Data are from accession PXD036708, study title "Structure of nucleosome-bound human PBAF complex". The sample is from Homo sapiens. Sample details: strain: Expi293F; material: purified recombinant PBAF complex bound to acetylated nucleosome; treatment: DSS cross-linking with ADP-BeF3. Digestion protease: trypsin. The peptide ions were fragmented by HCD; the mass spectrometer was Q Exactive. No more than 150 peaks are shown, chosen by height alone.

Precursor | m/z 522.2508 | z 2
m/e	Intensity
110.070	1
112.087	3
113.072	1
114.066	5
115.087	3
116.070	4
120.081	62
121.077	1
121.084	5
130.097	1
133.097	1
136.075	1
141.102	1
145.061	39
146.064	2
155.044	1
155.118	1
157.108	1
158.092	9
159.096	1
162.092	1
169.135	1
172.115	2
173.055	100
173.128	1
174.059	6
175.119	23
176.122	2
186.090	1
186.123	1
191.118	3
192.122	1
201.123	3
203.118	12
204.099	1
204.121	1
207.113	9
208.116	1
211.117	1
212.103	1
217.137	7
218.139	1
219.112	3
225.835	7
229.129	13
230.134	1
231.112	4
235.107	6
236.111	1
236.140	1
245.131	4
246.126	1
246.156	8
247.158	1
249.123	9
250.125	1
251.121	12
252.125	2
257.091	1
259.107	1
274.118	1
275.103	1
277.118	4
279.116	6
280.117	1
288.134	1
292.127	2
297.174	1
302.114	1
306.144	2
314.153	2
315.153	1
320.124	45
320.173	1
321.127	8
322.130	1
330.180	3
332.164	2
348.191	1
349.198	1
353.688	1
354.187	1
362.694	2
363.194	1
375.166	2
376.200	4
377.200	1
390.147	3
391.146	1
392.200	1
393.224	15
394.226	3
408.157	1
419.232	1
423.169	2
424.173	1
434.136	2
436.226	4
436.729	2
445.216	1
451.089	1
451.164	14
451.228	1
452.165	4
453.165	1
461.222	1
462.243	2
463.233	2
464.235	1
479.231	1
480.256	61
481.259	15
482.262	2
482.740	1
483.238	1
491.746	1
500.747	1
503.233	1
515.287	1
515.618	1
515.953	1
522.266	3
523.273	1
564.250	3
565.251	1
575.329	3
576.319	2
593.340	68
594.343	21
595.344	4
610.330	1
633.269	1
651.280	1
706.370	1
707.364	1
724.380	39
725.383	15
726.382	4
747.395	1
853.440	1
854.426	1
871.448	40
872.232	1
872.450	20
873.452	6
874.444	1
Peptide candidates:
1. (+43.01)-EFMLSFAR | 0.90
Mods: carbamylation on the N-terminus
Calculated monoisotopic mass: 1042.4906 Da
Error: -3.4 ppm
Intensity explained: 89%
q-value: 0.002
Protein match: SWI/SNF-related matrix-associated actin-dependent regulator of chromatin subfamily D member 1 (SMARCD1, Q96GM5)
Protein positions: 439-446
Measured neutral mass: 1042.487 Da
Order not shown by the fragments: none
Peak assignments:
112.087: immonium R-NH3
120.081: immonium F
121.084: immonium F 13C
145.061: a1
146.064: a1 13C
157.108: y1-H2O
158.092: y1-NH3
159.096: y1-NH3 13C
173.055: b1
173.128: internal-LS-CO
174.059: b1 13C
175.119: y1
176.122: y1 13C
191.118: internal-FA-CO
192.122: internal-FA-CO 13C
201.123: internal-LS
207.113: internal-SF-CO
208.116: internal-SF-CO 13C
217.137: internal-ML-CO
218.139: internal-ML-CO 13C
219.112: internal-FA
229.129: y2-NH3
230.134: y2-NH3 13C
235.107: internal-SF
236.111: internal-SF 13C
245.131: internal-ML
246.156: y2
247.158: y2 13C
251.121: internal-FM-CO
252.125: internal-FM-CO 13C
279.116: internal-FM
280.117: internal-FM 13C
288.134: internal-SFA-H2O
292.127: a2
297.174: y5^2+
302.114: b2-H2O
306.144: internal-SFA
314.153: internal-MLS-H2O
320.124: b2
321.127: b2 13C
322.130: b2 13C2
330.180: internal-LSF-H2O
332.164: internal-MLS
348.191: internal-LSF
353.688: y6-H2O^2+
354.187: y6-H2O^2+ 13C
362.694: y6^2+
363.194: y6^2+ 13C
376.200: y3-NH3
392.200: internal-FML
393.224: y3
394.226: y3 13C
423.169: a3
424.173: a3 13C
436.226: y7^2+
436.729: y7^2+ 13C
451.164: b3
452.165: b3 13C
453.165: b3 13C2
462.243: y4-H2O
463.233: y4-NH3
464.235: y4-NH3 13C
479.231: internal-FMLS
480.256: y4
481.259: y4 13C
482.262: y4 13C2
564.250: b4
565.251: b4 13C
575.329: y5-H2O
576.319: y5-NH3
593.340: y5
594.343: y5 13C
595.344: y5 13C2
633.269: b5-H2O
651.280: b5
706.370: y6-H2O
724.380: y6
725.383: y6 13C
726.382: y6 13C2
853.440: y7-H2O
854.426: y7-NH3
871.448: y7
872.450: y7 13C
873.452: y7 13C2